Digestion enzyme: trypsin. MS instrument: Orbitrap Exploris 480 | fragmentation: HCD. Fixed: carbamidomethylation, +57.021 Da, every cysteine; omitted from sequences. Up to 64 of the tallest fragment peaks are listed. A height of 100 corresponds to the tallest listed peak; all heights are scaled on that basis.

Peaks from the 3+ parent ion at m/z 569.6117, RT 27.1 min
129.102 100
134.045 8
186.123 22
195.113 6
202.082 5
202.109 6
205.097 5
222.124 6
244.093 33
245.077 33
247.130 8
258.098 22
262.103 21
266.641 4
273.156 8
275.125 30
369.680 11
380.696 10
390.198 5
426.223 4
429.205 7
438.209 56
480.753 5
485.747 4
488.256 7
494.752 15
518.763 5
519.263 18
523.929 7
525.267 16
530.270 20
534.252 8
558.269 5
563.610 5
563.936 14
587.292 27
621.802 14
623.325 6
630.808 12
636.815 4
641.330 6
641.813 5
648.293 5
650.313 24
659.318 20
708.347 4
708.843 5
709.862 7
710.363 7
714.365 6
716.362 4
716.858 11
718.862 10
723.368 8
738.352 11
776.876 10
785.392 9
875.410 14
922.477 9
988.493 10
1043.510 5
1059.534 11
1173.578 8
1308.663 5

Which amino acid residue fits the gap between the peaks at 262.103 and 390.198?
The distance between the peaks is 128.095, which fits the residue mass of lysine (K), 128.095.

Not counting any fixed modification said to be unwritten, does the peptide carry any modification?
Nope.

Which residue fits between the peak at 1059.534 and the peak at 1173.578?
A residue mass of 114.043, that of asparagine (N), matches the observed gap of 114.044.

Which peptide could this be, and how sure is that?
HHTRIDDIANSGKQD [0.99]

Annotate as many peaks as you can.
134.045 → y1
262.103 → y2
390.198 → y3
534.252 → y5
648.293 → y6
716.858 → y13 2+
785.392 → y14 2+
523.929 → y14 3+
275.125 → b2
266.641 → b4 2+
380.696 → b6 2+
875.410 → b7
438.209 → b7 2+
988.493 → b8
494.752 → b8 2+
1059.534 → b9
530.270 → b9 2+
1173.578 → b10
587.292 → b10 2+
630.808 → b11 2+
659.318 → b12 2+
723.368 → b13 2+
244.093 → y2-H2O
245.077 → y2-NH3
429.205 → y4-H2O
708.347 → y13-NH3 2+
776.876 → y14-NH3 2+
485.747 → b8-H2O 2+
621.802 → b11-H2O 2+
650.313 → b12-H2O 2+
714.365 → b13-H2O 2+
247.130 → a2
563.610 → p-H2O 3+
563.936 → p-NH3 3+
186.123 → int. GK
202.082 → int. NS
273.156 → int. SGK
708.843 → y13-NH3 2+ M+1